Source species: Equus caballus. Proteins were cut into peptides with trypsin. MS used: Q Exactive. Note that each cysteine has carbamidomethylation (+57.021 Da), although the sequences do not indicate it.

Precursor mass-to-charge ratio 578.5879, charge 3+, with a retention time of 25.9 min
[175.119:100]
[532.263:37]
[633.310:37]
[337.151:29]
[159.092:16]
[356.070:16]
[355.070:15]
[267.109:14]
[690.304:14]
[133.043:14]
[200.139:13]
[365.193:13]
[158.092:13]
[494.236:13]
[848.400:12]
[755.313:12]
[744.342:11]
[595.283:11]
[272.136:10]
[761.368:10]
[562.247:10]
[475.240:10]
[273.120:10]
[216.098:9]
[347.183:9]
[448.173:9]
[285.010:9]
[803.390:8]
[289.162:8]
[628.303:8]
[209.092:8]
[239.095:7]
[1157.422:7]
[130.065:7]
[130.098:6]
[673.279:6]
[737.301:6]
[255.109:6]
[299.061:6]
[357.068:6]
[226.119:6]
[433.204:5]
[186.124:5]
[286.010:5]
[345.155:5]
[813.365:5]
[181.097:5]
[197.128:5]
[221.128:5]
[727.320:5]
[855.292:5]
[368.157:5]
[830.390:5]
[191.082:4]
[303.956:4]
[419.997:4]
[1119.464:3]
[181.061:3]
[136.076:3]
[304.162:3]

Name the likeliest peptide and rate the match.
{"NIHETCMSQTGWNR": "99%"}

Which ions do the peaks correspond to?
175.119 → y1
289.162 → y2
475.240 → y3
532.263 → y4
633.310 → y5
761.368 → y6
848.400 → y7
365.193 → b3
494.236 → b4
595.283 → b5
755.313 → b6
158.092 → y1-NH3
272.136 → y2-NH3
744.342 → y6-NH3
830.390 → y7-H2O
347.183 → b3-H2O
737.301 → b6-H2O
200.139 → a2
727.320 → a6
216.098 → int SQ
267.109 → int HE
345.155 → int TGW
368.157 → int HET
133.043 → immonium C(cam)
159.092 → immonium W

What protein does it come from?
Glucose-6-phosphate 1-dehydrogenase (G6PD, F7DMG5), residues 193 to 206.